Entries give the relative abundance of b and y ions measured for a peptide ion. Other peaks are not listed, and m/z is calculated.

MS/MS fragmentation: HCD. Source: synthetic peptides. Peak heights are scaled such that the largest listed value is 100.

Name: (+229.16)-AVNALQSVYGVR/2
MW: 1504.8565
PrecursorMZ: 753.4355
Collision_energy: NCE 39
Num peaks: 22
175.1190 65 y1
274.1874 5 y2
301.2073 100 b1
331.2088 11 y3
400.2757 41 b2
494.2722 16 y4
514.3187 42 b3
585.3558 68 b4
593.3406 8 y5
680.3726 15 y6
698.4398 50 b5
808.4312 17 y7
826.4984 26 b6
913.5305 24 b7
921.5153 15 y8
992.5524 18 y9
1012.5989 11 b8
1106.5953 33 y10
1175.6622 7 b9
1205.6637 27 y11
1232.6836 5 b10
1331.7521 9 b11

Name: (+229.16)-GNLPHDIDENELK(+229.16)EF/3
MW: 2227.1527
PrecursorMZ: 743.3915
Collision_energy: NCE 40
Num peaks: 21
166.0863 2 y1
287.1917 4 b1
374.7188 22 b5(2+)
401.2346 42 b2
432.2323 62 b6(2+)
488.7743 5 b7(2+)
514.3187 100 b3
546.2878 15 b8(2+)
610.8091 3 b9(2+)
611.3714 6 b4
652.3867 14 y3
667.8306 3 b10(2+)
732.3519 2 b11(2+)
748.4304 3 b5
765.4708 8 y4
863.4573 4 b6
894.5134 3 y5
1008.5563 3 y6
1137.5989 3 y7
1252.6259 4 y8
1480.7368 2 y10

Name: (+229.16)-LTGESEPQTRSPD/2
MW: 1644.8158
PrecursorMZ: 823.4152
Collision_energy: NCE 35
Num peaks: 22
231.0975 36 y2
318.1296 18 y3
343.2543 64 b1
444.3019 21 b2
474.2307 6 y4
501.3234 11 b3
575.2784 9 y5
630.3660 31 b4
664.8540 55 b10(2+)
703.3369 2 y6
708.3701 30 b11(2+)
717.3980 25 b5
756.8964 11 b12(2+)
800.3897 94 y7
846.4406 100 b6
929.4323 6 y8
943.4934 3 b7
1016.4644 24 y9
1071.5520 16 b8
1172.5996 4 b9
1202.5284 20 y11
1303.5760 37 y12

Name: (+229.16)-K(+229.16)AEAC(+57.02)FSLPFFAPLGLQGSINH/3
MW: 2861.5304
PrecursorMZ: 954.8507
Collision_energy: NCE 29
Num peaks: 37
156.0768 9 y1
270.1197 6 y2
383.2037 2 y3
394.2575 2 b3(2+)
470.2358 2 y4
509.7914 4 b5(2+)
518.2827 10 y10(2+)
527.2573 6 y5
553.8013 3 y11(2+)
583.3256 10 b6(2+)
626.8417 47 b7(2+)
627.3355 22 y12(2+)
655.3158 3 y6
683.3837 100 b8(2+)
731.9100 6 b9(2+)
749.3961 19 y14(2+)
768.3999 2 y7
787.5078 1 b3
805.4443 23 b10(2+)
805.9381 15 y15(2+)
825.4213 9 y8
878.9785 21 b11(2+)
914.4970 40 b12(2+)
938.5054 2 y9
1019.5654 3 b14(2+)
1035.5582 39 y10
1048.0762 2 b15(2+)
1104.6182 2 b16(2+)
1106.5953 13 y11
1165.6440 2 b6
1252.6760 6 b7
1253.6637 10 y12
1354.2378 2 b21(2+)
1365.7601 22 b8
1400.7321 2 y13
1497.7849 19 y14
1609.8812 1 b10

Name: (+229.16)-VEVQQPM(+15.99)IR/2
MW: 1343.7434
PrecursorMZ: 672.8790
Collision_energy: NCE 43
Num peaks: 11
175.1190 68 y1
288.2030 23 y2
329.2386 47 b1
435.2384 3 y3
458.2812 100 b2
532.2912 2 y4
557.3496 74 b3
685.4082 85 b4
788.4083 2 y6
813.4668 56 b5
910.5195 4 b6

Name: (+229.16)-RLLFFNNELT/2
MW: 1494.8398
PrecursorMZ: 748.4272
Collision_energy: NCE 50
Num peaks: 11
120.0655 26 y1
386.2713 100 b1
453.7918 27 b5(2+)
499.3554 33 b2
510.8132 48 b6(2+)
567.8347 11 b7(2+)
612.4395 44 b3
759.5079 52 b4
906.5763 23 b5
1020.6192 31 b6
1134.6621 8 b7

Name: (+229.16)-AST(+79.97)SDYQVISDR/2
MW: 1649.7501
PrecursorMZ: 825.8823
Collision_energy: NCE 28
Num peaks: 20
175.1190 93 y1
290.1459 7 y2
301.2073 40 b1
377.1779 27 y3
388.2393 22 b2
490.2620 18 y4
569.2534 13 b3
589.3304 15 y5
717.3890 14 y6
771.3123 50 b5
880.4523 100 y7
934.3757 7 b6
995.4792 10 y8
1062.4342 15 b7
1082.5112 94 y9
1161.5027 11 b8
1274.5867 10 b9
1350.5574 5 y11
1361.6188 5 b10
1476.6456 17 b11

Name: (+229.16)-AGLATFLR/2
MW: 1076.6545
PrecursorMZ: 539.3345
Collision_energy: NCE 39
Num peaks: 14
175.1190 100 y1
288.2030 7 y2
301.2073 18 b1
358.2288 13 b2
435.2714 5 y3
471.3128 27 b3
536.3191 4 y4
542.3500 49 b4
607.3562 9 y5
643.3976 82 b5
720.4403 6 y6
777.4617 28 y7
790.4661 52 b6
903.5501 19 b7

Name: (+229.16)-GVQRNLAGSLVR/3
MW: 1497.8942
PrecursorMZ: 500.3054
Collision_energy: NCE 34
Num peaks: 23
175.1190 82 y1
274.1874 4 y2
287.1917 4 b1
335.7135 33 b4(2+)
386.2601 24 b2
387.2714 5 y3
392.7350 19 b5(2+)
449.2770 6 b6(2+)
474.3035 8 y4
484.7956 10 b7(2+)
493.2987 5 y9(2+)
513.3063 13 b8(2+)
514.3187 18 b3
531.3250 54 y5
556.8223 82 b9(2+)
557.3280 37 y10(2+)
602.3621 51 y6
613.3644 100 b10(2+)
662.8986 53 b11(2+)
715.4461 15 y7
829.4890 20 y8
1112.6373 3 b9
1225.7214 3 b10

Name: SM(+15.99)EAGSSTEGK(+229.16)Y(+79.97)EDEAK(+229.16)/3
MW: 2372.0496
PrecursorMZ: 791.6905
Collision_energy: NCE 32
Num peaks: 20
235.0747 55 b2
364.1173 42 b3
376.2757 13 y1
435.1544 14 b4
447.3128 17 y2
492.1759 5 b5
576.3555 19 y3
579.2079 3 b6
691.3824 12 y4
710.8599 8 y7(2+)
739.3707 68 y8(2+)
803.8919 14 y9(2+)
820.4250 8 y5
854.4158 37 y10(2+)
897.9318 46 y11(2+)
941.4478 39 y12(2+)
969.9586 100 y13(2+)
1005.4771 57 y14(2+)
1063.4546 6 y6
1069.9984 36 y15(2+)

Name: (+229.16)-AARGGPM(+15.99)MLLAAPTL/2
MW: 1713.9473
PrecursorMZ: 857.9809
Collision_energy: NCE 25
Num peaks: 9
233.1496 6 y2
330.2024 82 y3
401.2395 18 y4
622.3463 18 b10(2+)
657.8648 47 b11(2+)
693.3834 100 b12(2+)
792.4336 12 b14(2+)
1314.7224 6 b11
1385.7595 24 b12

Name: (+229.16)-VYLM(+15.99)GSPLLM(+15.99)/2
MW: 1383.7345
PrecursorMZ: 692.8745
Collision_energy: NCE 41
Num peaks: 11
166.0532 75 y1
279.1373 45 y2
329.2386 36 b1
392.2214 2 y3
489.2741 10 y4
492.3019 66 b2
605.3860 100 b3
752.4214 18 b4
809.4429 16 b5
896.4749 30 b6
1106.6117 3 b8